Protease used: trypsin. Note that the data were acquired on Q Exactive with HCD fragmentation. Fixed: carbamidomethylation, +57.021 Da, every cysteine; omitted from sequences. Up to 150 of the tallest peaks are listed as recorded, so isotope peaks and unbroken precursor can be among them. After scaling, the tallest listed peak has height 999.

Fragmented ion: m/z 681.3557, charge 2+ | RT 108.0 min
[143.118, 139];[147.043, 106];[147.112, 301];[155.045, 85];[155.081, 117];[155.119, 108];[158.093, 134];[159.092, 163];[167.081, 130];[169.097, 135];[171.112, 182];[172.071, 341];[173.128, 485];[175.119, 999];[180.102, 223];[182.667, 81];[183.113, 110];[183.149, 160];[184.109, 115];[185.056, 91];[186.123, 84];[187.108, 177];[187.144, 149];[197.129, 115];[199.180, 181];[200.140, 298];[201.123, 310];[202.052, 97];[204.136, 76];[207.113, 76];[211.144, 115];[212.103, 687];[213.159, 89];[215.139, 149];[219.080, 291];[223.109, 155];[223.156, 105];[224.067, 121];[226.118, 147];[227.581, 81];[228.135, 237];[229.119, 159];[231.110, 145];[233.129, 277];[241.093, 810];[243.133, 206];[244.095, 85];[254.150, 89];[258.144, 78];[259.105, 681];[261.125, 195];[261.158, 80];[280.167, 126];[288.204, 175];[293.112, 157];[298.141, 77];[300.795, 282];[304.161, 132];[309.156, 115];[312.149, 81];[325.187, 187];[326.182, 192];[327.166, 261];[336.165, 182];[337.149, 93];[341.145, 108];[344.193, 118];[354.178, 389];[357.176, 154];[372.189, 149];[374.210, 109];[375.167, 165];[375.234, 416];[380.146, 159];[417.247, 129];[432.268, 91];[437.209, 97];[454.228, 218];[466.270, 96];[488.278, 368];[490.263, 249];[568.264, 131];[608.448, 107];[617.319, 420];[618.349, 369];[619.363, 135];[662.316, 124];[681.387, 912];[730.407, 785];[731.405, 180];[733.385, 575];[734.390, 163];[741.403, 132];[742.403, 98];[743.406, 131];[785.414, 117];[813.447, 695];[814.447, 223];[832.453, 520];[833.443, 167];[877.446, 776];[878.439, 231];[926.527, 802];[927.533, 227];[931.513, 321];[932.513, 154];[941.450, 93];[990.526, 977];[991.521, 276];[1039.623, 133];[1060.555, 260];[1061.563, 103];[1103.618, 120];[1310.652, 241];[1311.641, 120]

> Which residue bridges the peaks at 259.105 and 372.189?
It works out to 113.084, which fits leucine or isoleucine (L/I) (residue mass 113.084).

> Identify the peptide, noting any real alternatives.
GNSIIM[Oxidation]LEALER - 99%

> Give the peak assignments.
175.119 is y1 | 304.161 is y2 | 417.247 is y3 | 488.278 is y4 | 617.319 is y5 | 730.407 is y6 | 877.446 is y7 | 990.526 is y8 | 1103.618 is y9 | 172.071 is b2 | 259.105 is b3 | 372.189 is b4 | 158.093 is y1-NH3 | 813.447 is y7-CH4SO | 926.527 is y8-CH4SO | 155.045 is b2-NH3 | 241.093 is b3-H2O | 354.178 is b4-H2O | 231.110 is a3 | 344.193 is a4 | 374.210 is int. IIM[Oxidation] | 731.405 is y6 isotope | 814.447 is y7-CH4SO isotope | 927.533 is y8-CH4SO isotope | 991.521 is y8 isotope

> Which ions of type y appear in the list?
y1, y2, y3, y4, y5, y6, y7, y8 and y9.

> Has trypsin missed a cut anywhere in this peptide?
No missed sites.